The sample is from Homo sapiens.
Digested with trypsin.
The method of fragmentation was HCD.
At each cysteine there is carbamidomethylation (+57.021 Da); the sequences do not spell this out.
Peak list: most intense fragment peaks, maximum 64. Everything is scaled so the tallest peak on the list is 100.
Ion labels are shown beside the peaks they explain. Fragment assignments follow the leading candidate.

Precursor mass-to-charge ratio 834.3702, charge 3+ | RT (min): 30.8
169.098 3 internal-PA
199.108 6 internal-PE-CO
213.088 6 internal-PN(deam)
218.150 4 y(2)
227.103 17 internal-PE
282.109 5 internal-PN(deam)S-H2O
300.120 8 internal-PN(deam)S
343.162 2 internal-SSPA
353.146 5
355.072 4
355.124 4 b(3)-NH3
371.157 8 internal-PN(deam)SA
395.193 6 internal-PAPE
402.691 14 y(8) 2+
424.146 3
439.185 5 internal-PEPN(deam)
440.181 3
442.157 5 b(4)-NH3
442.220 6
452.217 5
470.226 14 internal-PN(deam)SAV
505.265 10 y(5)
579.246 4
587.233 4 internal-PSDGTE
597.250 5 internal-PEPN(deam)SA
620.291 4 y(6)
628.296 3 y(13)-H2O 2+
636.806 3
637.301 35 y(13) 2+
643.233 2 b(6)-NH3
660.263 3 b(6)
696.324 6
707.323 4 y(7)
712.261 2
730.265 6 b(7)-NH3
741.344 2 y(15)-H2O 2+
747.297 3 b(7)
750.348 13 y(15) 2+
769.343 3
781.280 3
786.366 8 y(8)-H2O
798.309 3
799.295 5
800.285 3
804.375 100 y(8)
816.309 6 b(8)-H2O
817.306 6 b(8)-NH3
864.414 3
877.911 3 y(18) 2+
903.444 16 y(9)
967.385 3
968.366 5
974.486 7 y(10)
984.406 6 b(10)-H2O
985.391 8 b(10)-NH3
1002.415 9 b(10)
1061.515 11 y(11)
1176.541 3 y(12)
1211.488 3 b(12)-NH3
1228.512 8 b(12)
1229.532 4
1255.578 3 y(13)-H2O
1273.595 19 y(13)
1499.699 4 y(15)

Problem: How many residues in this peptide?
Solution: A total of 25 residues.

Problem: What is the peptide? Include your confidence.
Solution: QENSSNSSPAPEPN(deam)SAVPSDGTEAK
Confidence: very strong

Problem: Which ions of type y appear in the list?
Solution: y2, y5, y6, y7, y8, y9, y10, y11, y12, y13, y15 and y18.

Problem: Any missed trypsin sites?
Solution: Missed cleavages: none.

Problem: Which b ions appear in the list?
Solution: b6, b7, b10 and b12.